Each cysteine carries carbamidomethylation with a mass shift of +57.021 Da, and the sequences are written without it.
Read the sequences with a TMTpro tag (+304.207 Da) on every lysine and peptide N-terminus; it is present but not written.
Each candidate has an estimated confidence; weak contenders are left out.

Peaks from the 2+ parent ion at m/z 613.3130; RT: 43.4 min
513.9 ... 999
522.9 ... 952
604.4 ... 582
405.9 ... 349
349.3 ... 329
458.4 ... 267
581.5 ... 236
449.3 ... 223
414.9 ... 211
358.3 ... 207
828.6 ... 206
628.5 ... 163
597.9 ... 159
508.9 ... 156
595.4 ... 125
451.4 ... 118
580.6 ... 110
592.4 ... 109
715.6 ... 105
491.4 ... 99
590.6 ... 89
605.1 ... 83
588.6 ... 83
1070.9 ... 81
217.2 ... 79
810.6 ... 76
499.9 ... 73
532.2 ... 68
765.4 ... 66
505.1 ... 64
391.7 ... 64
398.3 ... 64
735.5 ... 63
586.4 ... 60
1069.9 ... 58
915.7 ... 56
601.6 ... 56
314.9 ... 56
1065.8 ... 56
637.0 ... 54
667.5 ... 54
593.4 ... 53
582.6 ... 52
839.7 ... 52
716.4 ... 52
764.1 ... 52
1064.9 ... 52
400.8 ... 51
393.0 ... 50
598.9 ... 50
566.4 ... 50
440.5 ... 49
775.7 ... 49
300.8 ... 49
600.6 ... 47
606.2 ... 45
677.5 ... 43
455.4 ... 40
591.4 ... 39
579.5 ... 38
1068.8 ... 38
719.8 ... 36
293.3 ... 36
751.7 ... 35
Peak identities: {"398.3": "y3 +SEY", "735.5": "y6 +HSL", "491.4": "b1 +W", "628.5": "b2 +H", "715.6": "b3 +S", "828.6": "b4 +L", "414.9": "b4 2+", "915.7": "b5 +S", "458.4": "b5 2+", "522.9": "b6 2+ +E", "293.3": "y2-H2O", "810.6": "b4-H2O", "405.9": "b4-H2O 2+", "513.9": "b6-H2O 2+", "600.6": "a2", "604.4": "parent-H2O 2+", "716.4": "b3 M+1"}
What it could be: {"WHSLSEY": "95%"}
Modified residues: only the fixed ones
Formula: C51[13C]7H81N11[15N]2O16
Calculated mass: 1224.6100 Da
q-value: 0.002
Source protein: Synaptotagmin-11 (SYT11, Q9BT88)
Position in protein: 425-431
Measured neutral mass: 1224.611 Da

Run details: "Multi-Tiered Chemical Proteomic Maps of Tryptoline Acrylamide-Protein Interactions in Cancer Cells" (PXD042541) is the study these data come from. Origin (species): Homo sapiens. Experimental condition: strain: Ramos; material: cells. The proteins underwent trypsin digestion. Method used for fragmentation: CID. Fragment tolerance: 0.5 m/z.